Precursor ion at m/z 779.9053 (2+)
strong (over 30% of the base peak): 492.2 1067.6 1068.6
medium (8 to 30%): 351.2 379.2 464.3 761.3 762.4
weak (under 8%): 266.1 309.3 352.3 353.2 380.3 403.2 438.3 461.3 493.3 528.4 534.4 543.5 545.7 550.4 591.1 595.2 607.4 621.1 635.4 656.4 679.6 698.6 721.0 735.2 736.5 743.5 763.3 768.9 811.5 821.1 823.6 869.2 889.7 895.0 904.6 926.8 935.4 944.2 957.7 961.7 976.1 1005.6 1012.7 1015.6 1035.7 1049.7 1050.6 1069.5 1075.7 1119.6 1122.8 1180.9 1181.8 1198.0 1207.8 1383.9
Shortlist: {"(-17.03)-QGPIIPFSWIFDR": "99%"}
PTMs: cyclisation to pyroglutamate on the N-terminus
Elemental formula: C77H107N17O18
Precursor mass error: -1.3 ppm
Intensity explained: 62%
Residues the ladder does not order: Q1-P3, P6-W9, F11-R13
Fragment ions: [(550.4, "y4"), (1067.6, "y8"), (1180.9, "y9"), (591.1, "y9^2"), (266.1, "b3"), (379.2, "b4"), (492.2, "b5"), (1122.8, "b10"), (1049.7, "y8-H2O"), (351.2, "a4"), (464.3, "a5"), (380.3, "b4 iso1"), (493.3, "b5 iso1"), (1068.6, "y8 iso1"), (1181.8, "y9 iso1")]

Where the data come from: Sampled organism(s): Populus tremula x Populus alba. Recorded for this sample: strain: INRA 717-1B4; material: leaf; extract: chitin bead affinity pull-down, SDS-PAGE gel slice in-gel tryptic digest. Enzymatic digestion was performed using trypsin. Tandem mass spectra were obtained on LTQ Orbitrap Velos. Fragments were measured at unit resolution, so match them within 0.5 m/z.